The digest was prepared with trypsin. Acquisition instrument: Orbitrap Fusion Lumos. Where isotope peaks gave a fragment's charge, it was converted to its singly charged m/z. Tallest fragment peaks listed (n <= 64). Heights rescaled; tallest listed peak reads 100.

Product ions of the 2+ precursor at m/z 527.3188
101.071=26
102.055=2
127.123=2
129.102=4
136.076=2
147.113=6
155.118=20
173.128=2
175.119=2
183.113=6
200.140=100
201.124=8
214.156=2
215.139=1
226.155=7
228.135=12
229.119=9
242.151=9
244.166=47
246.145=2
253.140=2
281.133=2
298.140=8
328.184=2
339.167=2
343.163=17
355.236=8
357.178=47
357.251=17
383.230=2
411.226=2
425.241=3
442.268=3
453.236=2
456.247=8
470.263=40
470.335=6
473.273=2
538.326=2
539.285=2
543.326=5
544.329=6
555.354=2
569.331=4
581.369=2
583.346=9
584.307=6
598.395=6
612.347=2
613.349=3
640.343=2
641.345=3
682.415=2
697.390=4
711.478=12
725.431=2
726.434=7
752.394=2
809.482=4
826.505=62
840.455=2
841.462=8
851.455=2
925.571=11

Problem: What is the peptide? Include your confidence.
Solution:
* [Carbamidomethyl]-AVDLQILPK | 0.90

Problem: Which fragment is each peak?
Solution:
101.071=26 [a1]
102.055=2 [unknown]
127.123=2 [unknown]
129.102=4 [y1-18]
136.076=2 [unknown]
147.113=6 [y1]
155.118=20 [unknown]
173.128=2 [unknown]
175.119=2 [unknown]
183.113=6 [unknown]
200.140=100 [a2]
201.124=8 [internal DL-28]
214.156=2 [internal LQ-28]
215.139=1 [unknown]
226.155=7 [y2-18]
228.135=12 [b2]
229.119=9 [internal DL]
242.151=9 [internal LQ]
244.166=47 [y2]
246.145=2 [unknown]
253.140=2 [unknown]
281.133=2 [unknown]
298.140=8 [unknown]
328.184=2 [unknown]
339.167=2 [unknown]
343.163=17 [b3]
355.236=8 [internal LQI]
357.178=47 [internal DLQ]
357.251=17 [y3]
383.230=2 [unknown]
411.226=2 [unknown]
425.241=3 [unknown]
442.268=3 [unknown]
453.236=2 [unknown]
456.247=8 [b4]
470.263=40 [internal DLQI]
470.335=6 [y4]
473.273=2 [unknown]
538.326=2 [unknown]
539.285=2 [unknown]
543.326=5 [unknown]
544.329=6 [unknown]
555.354=2 [unknown]
569.331=4 [unknown]
581.369=2 [y5-17]
583.346=9 [unknown]
584.307=6 [b5]
598.395=6 [y5]
612.347=2 [unknown]
613.349=3 [unknown]
640.343=2 [unknown]
641.345=3 [unknown]
682.415=2 [unknown]
697.390=4 [b6]
711.478=12 [y6]
725.431=2 [unknown]
726.434=7 [unknown]
752.394=2 [unknown]
809.482=4 [y7-17]
826.505=62 [y7]
840.455=2 [unknown]
841.462=8 [unknown]
851.455=2 [unknown]
925.571=11 [y8]

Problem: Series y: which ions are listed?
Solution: y1, y2, y3, y4, y5, y6, y7 and y8.

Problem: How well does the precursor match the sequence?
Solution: From the calculated m/z, 527.3188, an error of 0.0 ppm follows.